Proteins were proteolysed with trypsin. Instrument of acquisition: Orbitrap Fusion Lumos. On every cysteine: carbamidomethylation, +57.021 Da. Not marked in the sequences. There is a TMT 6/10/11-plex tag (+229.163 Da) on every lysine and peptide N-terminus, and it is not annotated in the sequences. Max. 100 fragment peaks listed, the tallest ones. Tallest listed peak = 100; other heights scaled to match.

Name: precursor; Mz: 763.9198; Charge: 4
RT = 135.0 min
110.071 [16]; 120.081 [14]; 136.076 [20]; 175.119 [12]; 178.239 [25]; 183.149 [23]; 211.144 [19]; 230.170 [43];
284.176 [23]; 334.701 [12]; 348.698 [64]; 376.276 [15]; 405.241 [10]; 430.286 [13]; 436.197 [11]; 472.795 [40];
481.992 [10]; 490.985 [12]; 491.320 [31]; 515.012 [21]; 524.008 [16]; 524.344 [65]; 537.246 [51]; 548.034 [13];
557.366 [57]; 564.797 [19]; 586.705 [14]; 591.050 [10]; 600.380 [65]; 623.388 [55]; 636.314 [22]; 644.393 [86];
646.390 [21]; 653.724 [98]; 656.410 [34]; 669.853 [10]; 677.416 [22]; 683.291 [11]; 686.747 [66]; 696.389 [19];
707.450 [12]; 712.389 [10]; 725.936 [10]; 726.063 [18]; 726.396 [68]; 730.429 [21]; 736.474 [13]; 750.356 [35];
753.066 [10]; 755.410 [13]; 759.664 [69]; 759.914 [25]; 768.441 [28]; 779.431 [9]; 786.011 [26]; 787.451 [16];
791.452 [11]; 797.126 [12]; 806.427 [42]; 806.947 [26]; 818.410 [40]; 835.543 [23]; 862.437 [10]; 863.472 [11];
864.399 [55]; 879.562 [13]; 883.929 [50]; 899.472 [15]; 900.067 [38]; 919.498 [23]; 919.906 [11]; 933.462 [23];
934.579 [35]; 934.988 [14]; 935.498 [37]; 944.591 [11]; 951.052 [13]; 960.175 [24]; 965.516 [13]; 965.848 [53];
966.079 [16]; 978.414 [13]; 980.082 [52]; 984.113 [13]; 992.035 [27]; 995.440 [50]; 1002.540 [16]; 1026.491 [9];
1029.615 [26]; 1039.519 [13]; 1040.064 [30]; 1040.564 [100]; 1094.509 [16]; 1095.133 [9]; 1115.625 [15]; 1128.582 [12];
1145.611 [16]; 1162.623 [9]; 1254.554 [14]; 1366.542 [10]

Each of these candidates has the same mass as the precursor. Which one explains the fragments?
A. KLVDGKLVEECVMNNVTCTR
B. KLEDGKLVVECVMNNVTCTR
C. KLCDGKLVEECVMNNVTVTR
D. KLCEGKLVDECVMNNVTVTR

KLEDGKLVVECVMNNVTCTR, candidate B.

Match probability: 0.99
Fragment annotation: 175.119 is y1, 230.170 is whole tag, 436.197 is y3, 472.795 is b4²⁺, 491.320 is b7³⁺, 524.344 is b8³⁺, 537.246 is y4, 557.366 is b9³⁺, 600.380 is b10³⁺, 636.314 is y5, 653.724 is b11³⁺, 683.291 is y11-H2O²⁺, 686.747 is b12³⁺, 730.429 is b13³⁺, 736.474 is b7²⁺, 750.356 is y6, 759.664 is parent-NH3⁴⁺, 759.914 is parent-NH3⁴⁺ isotope, 768.441 is b14³⁺, 786.011 is b8²⁺, 835.543 is b9²⁺, 864.399 is y7, 900.067 is b10²⁺, 944.591 is b4, 978.414 is y8-NH3, 980.082 is b11²⁺, 995.440 is y8, 1029.615 is b12²⁺, 1094.509 is y9, 1095.133 is b13²⁺